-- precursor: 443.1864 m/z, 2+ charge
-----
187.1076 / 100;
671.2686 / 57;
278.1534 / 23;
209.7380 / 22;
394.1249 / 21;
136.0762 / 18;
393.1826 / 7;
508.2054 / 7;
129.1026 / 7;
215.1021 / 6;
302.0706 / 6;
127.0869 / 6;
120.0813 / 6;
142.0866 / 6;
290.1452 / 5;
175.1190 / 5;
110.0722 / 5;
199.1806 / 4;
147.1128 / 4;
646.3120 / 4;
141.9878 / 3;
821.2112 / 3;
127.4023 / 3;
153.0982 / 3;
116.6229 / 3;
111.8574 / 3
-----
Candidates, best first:
#1 DVYDDMK (prob. 99%)
Elemental formula: C37H56N8O15S; Mass error: -0.4 ppm; Observed mass: 884.358 Da; Residues whose order the peaks leave open: D1-V2
Fragment matches: 129.1026 y1-H2O, 136.0762 imm Y, 147.1128 y1, 187.1076 a2, 215.1021 b2, 278.1534 y2, 393.1826 y3, 394.1249 int YDD, 508.2054 y4, 671.2686 y5

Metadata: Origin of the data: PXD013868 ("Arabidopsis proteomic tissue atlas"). The sample under study is from Arabidopsis thaliana. The proteins had been digested by trypsin. Instrument and fragmentation method: Q Exactive HF, HCD.